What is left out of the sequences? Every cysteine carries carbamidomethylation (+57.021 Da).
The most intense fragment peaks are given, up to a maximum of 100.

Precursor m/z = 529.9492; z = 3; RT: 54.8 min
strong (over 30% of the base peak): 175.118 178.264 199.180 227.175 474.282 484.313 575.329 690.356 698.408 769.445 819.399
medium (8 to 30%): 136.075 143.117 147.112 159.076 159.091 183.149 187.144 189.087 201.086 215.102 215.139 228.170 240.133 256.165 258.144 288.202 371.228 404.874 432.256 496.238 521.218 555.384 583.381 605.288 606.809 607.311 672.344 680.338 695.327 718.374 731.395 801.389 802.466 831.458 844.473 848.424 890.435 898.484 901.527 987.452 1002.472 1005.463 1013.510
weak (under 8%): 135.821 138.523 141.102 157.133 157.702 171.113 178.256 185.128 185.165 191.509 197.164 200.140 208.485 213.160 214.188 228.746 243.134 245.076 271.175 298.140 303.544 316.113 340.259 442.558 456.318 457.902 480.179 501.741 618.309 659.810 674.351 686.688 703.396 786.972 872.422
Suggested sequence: KELIVDAEDTWIR [confident]
Chemical formula: C71H114N18O23
Theoretical neutral mass: 1586.8304 Da
Error: -2.9 ppm
Share of listed intensity explained: 56%
Backbone bonds with an ion: 11 of 12
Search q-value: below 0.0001
Source protein: Tenascin-R (TNR, A0A096NDK5)
Location: 1083-1095
Measured neutral mass: 1586.826 Da
What each peak is: y1 = 175.118, y2 = 288.202, y3 = 474.282, y4 = 575.329, y5 = 690.356, y6 = 819.399, y7 = 890.435, y8 = 1005.463, b2 = 258.144, b3 = 371.228, b4 = 484.313, b5 = 583.381, b6 = 698.408, b7 = 769.445, b8 = 898.484, b9 = 1013.510, y2-NH3 = 271.175, y5-H2O = 672.344, y6-H2O = 801.389, y7-H2O = 872.422, y8-H2O = 987.452, b2-H2O = 240.133, a4 = 456.318, a5 = 555.384, int. IV-CO = 185.165, int. LI-CO = 199.180, int. AE = 201.086, int. IV = 213.160, int. VD = 215.102, int. EL-CO = 215.139, int. LI = 227.175, int. EL = 243.134, int. ED = 245.076, int. DAE = 316.113, W immonium = 159.091

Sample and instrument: Recorded for this sample: organism: Papio (baboon). Protein digestion was performed with trypsin. Mass spectrometer Orbitrap Fusion Lumos, fragmentation HCD.